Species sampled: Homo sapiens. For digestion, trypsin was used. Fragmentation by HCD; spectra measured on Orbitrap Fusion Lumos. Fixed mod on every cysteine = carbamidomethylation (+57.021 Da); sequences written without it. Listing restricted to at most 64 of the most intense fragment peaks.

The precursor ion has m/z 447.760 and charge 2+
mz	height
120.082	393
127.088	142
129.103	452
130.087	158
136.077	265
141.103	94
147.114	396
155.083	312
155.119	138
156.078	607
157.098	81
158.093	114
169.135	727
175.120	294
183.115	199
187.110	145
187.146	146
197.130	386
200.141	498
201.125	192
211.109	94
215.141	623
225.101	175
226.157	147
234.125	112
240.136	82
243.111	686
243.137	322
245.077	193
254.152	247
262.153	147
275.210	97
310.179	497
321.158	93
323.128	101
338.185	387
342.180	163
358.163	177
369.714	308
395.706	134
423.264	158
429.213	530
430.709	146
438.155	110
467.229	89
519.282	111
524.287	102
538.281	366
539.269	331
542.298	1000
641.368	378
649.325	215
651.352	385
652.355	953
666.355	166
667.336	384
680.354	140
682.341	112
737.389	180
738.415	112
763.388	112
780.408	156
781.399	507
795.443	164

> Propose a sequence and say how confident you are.
VGPVLSVSH
ID confidence: 99%
Alternatives: n/a

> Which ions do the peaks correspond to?
156.078 is y1; 243.111 is y2; 342.180 is y3; 429.213 is y4; 542.298 is y5; 641.368 is y6; 738.415 is y7; 369.714 is y7++; 795.443 is y8; 157.098 is b2; 254.152 is b3; 225.101 is y2-H2O; 524.287 is y5-H2O; 129.103 is a2; 226.157 is a3

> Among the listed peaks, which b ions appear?
b2 and b3.

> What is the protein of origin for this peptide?
Uridine phosphorylase 1 (UPP1, Q16831), residues 100 to 108.

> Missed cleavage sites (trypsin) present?
No.

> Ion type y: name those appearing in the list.
y1, y2, y3, y4, y5, y6, y7 and y8.